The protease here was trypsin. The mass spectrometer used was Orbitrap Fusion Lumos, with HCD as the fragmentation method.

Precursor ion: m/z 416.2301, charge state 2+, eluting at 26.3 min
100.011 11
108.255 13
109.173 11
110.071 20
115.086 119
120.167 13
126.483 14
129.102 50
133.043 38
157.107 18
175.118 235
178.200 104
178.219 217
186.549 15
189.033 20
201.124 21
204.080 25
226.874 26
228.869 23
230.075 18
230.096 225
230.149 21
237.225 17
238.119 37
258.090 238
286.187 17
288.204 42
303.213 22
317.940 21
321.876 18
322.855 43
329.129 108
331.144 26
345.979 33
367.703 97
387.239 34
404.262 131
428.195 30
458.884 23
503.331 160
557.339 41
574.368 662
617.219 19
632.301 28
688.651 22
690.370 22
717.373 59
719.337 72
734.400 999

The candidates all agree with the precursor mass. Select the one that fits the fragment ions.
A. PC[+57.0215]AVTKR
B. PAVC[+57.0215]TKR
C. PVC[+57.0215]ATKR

Choose A, PC[+57.0215]AVTKR. Matched b and y ion counts: 10 for A, 6 for B and 6 for C.

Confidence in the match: confident
Ions assigned: y1 at 175.118, y2 at 303.213, y3 at 404.262, y4 at 503.331, y5 at 574.368, y6 at 734.400, y6²⁺ at 367.703, b2 at 258.090, b3 at 329.129, b4 at 428.195, y1-H2O at 157.107, y2-NH3 at 286.187, y3-NH3 at 387.239, y5-NH3 at 557.339, y6-NH3 at 717.373, a2 at 230.096, internal VT at 201.124, internal TK at 230.149, internal C[+57.0215]AV at 331.144, imm(C(cam)) at 133.043